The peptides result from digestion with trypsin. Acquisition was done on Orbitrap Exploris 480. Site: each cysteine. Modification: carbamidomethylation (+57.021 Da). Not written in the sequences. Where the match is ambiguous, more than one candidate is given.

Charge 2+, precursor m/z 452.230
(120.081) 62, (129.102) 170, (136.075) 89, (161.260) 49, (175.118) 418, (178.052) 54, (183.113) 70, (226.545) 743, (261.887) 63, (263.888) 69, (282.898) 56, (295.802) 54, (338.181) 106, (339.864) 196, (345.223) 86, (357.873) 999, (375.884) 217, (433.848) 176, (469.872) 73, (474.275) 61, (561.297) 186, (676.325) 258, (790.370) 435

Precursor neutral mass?
The value is 902.445 Da, the product of (m/z − 1.00728) and 2.

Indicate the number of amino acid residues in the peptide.
A total of 8 residues.

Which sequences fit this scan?
INDSELGR
Match confidence: confident, 99%

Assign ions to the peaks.
175.118  y(1)
345.223  y(3)
474.275  y(4)
561.297  y(5)
676.325  y(6)
790.370  y(7)

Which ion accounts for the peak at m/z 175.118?
Identity of m/z 175.118: y(1) - the last residue (R), charge 1+.

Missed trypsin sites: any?
The peptide contains none.

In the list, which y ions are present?
y1, y3, y4, y5, y6 and y7.

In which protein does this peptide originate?
VHS domain-containing protein (DAEQUDRAFT_720174, A0A165UJ09, Daedalea quercina), residues 364 to 371; the same sequence is also encoded elsewhere (other genes: 1).